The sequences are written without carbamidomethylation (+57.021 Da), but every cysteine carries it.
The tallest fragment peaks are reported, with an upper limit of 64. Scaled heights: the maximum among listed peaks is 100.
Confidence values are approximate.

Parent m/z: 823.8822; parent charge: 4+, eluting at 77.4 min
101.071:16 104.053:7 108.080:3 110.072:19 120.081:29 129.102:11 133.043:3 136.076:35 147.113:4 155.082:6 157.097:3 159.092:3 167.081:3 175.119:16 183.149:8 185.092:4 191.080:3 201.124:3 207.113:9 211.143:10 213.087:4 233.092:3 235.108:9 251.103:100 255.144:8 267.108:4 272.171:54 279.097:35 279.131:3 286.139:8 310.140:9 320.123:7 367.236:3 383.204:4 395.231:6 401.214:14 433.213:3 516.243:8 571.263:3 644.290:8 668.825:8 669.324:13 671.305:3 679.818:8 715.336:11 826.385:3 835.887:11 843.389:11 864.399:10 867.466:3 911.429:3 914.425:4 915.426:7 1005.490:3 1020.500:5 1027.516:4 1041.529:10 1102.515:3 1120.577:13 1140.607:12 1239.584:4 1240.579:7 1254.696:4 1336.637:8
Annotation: nothing assigned
Putative peptide: unidentified
Neutral mass: 3291.500 Da

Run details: Taxonomy: Mus musculus. Sample details: strain: C57BL/6J; material: hippocampus; time: 7 days after status epilepticus induction. Proteolysis: trypsin. MS instrument: Q Exactive.